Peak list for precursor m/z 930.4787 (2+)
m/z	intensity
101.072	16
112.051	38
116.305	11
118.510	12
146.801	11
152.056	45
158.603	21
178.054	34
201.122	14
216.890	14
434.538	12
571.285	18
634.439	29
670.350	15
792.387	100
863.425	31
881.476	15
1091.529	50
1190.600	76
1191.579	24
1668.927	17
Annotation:
792.387 y6
863.425 y7 +A
1091.529 y9 +DI
1190.600 y10 +V
201.122 b2 +SL
571.285 b5 +QNQ
670.350 b6 +V
101.072 imm. Q
Candidate: SLQNQVVDIAPEQYQK
ID confidence: fairly high
Mods: none; Molecular formula: C81H130N22O28; Calculated mass: 1858.9425 Da; Precursor mass error: +0.2 ppm; Share of listed intensity explained: 53%; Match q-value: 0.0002; Protein match: Protein YhjJ (yhjJ, P37648); Species: Escherichia coli

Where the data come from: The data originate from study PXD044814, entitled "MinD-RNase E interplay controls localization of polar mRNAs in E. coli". The analysed material came from Escherichia coli. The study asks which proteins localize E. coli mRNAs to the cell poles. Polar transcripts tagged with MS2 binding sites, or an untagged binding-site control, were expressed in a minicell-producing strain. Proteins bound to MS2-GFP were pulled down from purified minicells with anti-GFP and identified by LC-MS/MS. The sample: strain: chi1488 (minicell-producing); material: minicells (cell poles); extract: anti-GFP pull-down of MS2-GFP-bound RNA, on-bead tryptic digest. Digestion was done with trypsin. Instrument for these spectra: Q Exactive Plus. Peaks come from MaxQuant's processed lists, in which most multiply charged fragments are given as 1+.